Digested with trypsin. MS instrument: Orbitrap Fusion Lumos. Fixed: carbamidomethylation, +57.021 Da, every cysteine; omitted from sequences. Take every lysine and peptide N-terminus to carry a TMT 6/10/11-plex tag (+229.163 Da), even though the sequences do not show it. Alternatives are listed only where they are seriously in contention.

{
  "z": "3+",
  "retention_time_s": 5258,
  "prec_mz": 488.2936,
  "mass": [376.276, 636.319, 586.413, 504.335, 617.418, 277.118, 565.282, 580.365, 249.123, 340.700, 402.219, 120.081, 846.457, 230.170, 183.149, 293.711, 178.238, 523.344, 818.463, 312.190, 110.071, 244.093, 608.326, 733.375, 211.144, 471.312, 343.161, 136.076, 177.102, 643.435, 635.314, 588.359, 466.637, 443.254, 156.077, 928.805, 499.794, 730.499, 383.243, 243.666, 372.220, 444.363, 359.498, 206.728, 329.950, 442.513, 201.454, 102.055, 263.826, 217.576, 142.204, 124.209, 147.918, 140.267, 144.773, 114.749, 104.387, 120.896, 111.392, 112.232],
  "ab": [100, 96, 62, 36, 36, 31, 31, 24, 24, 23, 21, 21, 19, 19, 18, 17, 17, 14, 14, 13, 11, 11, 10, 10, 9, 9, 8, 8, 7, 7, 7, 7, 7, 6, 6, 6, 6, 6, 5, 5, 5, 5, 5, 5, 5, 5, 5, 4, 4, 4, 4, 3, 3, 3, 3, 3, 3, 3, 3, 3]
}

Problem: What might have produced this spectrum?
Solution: GDYAPILQK (prob. 0.99)

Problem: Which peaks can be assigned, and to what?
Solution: 136.076 immonium Y, 183.149 internal PI-CO, 211.144 internal PI, 230.170 cleaved tag, 376.276 y1, 402.219 b2, 504.335 y2, 565.282 b3, 608.326 a4, 617.418 y3, 636.319 b4, 730.499 y4, 733.375 b5, 818.463 a6, 846.457 b6

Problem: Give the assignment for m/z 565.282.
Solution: The identity of the m/z 565.282 peak is b3: the first 3 residues (GDY), charge 1+.